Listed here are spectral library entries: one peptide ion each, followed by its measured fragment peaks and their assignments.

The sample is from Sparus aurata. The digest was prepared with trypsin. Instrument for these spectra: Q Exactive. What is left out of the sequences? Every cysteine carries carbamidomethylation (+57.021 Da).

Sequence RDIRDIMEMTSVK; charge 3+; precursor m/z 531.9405
949.477|117;
818.433|430;
800.429|79;
788.357|131;
724.351|65 [b12++];
710.354|138 [y12-H2O++];
705.401|73;
689.395|181;
677.333|65;
674.818|329 [b11++];
665.813|232 [b11-H2O++];
661.842|69 [y11++];
660.820|113;
652.805|84;
650.397|96;
631.303|141 [b10++];
622.297|106 [b10-H2O++];
591.317|91;
580.778|111 [b9++];
576.312|322;
528.274|76;
526.268|84 [precursor-NH3+++];
515.259|228 [b8++];
511.592|99;
429.244|999;
412.216|106;
404.227|71;
374.173|238 [IME internal];
353.228|92;
328.676|135 [b5++];
283.139|108;
272.134|202 [b2];
261.155|174;
261.089|158;
247.644|102;
246.181|71 [y2];
245.131|284;
243.133|145;
239.149|68;
233.095|77;
226.117|66;
217.136|883;
215.138|240;
211.646|88;
201.123|105;
199.180|84;
197.128|170;
187.143|69;
185.164|65;
175.118|278;
173.128|82;
169.133|951;
169.097|74;
159.091|98;
147.112|512 [y1];
136.075|250;
130.086|430 [y1-NH3];
129.102|565 [y1-H2O];
129.066|69;
124.112|64;
120.081|348;
115.086|74;
112.087|83 [Imm-R-NH3];
110.071|205
Est. probability: 0.99

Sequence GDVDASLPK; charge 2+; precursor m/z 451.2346
788.420|85;
731.399|32;
729.409|37 [y7];
703.405|21;
687.372|20;
632.332|171;
630.341|174 [y6];
619.286|33;
612.340|27;
590.321|17;
586.316|24;
561.296|106;
515.316|80 [y5];
474.265|18;
444.279|29 [y4];
441.760|17;
369.173|19;
357.247|23 [y3];
345.223|26;
288.201|42;
274.102|37 [DAS internal];
270.179|42;
256.091|28 [DAS-H2O internal];
244.164|415 [y2];
244.129|17 [a3];
232.139|36;
226.153|61 [y2-H2O];
226.117|31;
217.136|29;
215.101|56 [DV internal];
213.158|19;
213.086|17;
202.081|51;
201.122|45 [SL internal];
187.107|83 [DV-CO internal];
185.164|46;
175.118|104;
173.127|64 [SL-CO internal];
173.055|97 [b2];
171.112|95;
169.096|18;
158.091|26;
157.133|29;
157.096|18;
147.112|87 [y1];
145.060|65 [a2];
143.117|39;
136.075|95;
130.086|43 [y1-NH3];
129.102|143 [y1-H2O];
127.050|134;
120.080|37;
112.087|21;
110.071|36;
104.053|32;
102.055|38;
101.071|59;
88.039|28 [Imm-D];
86.097|598 [Imm-L/I];
84.081|95 [Imm-K-NH3];
84.044|52;
74.060|25;
72.081|999 [Imm-V];
70.065|224 [Imm-P]
Est. probability: 0.99